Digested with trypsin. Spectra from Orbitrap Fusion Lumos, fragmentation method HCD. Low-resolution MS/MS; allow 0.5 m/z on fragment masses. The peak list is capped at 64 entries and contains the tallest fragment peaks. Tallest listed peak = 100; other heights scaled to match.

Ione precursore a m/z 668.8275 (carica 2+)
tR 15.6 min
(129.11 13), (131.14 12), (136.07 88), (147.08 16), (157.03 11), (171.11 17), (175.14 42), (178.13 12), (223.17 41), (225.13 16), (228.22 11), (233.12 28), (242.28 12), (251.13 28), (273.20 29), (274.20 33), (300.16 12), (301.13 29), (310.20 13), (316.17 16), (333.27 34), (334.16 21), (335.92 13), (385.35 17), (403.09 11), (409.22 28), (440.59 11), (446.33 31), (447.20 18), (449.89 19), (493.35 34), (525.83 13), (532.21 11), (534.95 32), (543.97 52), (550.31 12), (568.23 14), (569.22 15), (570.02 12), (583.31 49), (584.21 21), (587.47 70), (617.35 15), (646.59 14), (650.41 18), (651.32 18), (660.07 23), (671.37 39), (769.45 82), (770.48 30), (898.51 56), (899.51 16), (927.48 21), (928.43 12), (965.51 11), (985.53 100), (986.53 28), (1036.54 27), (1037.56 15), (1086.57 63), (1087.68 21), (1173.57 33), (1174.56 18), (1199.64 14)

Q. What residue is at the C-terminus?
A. Residue: arginine (R).

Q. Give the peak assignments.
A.
985.53,y9
769.45,y7
587.47,y11^2
1086.57,y10
898.51,y8
543.97,y10^2
583.31,y5
175.14,y1
223.17,a2
493.35,y9^2
333.27,y3
1173.57,y11
446.33,y4
770.48,y7 isotope
251.13,b2
986.53,y9 isotope
233.12,b2-H2O
660.07,parent-H2O^2
1087.68,y10 isotope
584.21,y5 isotope
449.89,y8^2
1174.56,y11 isotope
385.35,y7^2
899.51,y8 isotope
316.17,y3-NH3
568.23,b5
335.92,y6^2
550.31,b5-H2O
228.22,y2-H2O

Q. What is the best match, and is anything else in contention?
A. YSTSEVSHLSAR (confidence 99%)

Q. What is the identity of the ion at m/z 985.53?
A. The m/z 985.53 peak is y9, meaning the last 9 residues (SEVSHLSAR), charge 1+.